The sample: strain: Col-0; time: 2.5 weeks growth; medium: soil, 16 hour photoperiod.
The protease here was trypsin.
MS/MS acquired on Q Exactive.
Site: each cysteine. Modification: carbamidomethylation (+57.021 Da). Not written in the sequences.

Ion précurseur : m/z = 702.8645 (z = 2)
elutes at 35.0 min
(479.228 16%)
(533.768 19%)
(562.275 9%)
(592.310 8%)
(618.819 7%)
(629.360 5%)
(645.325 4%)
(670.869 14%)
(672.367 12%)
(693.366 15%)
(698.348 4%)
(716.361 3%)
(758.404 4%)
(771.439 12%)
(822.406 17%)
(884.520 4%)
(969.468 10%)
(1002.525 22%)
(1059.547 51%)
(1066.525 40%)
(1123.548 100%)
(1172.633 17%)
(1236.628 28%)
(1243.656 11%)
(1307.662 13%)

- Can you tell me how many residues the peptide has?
  It has 13 residues.

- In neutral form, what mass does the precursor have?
  Applying (m/z − 1.00728) × 2 yields 1403.714 Da.

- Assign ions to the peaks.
  * 479.228 = y4
* 533.768 = y9^2
* 562.275 = y10^2
* 592.310 = y5
* 618.819 = y11^2
* 629.360 = y6-CH4SO
* 645.325 = y12-H2O^2
* 670.869 = p-CH4SO^2
* 693.366 = y6
* 758.404 = y7-CH4SO
* 822.406 = y7
* 969.468 = y8
* 1002.525 = y9-CH4SO
* 1059.547 = y10-CH4SO
* 1066.525 = y9
* 1123.548 = y10
* 1172.633 = y11-CH4SO
* 1236.628 = y11
* 1307.662 = y12

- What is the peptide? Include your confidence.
  1) PAIGPFETLAM(+15.99)NK, probability 99%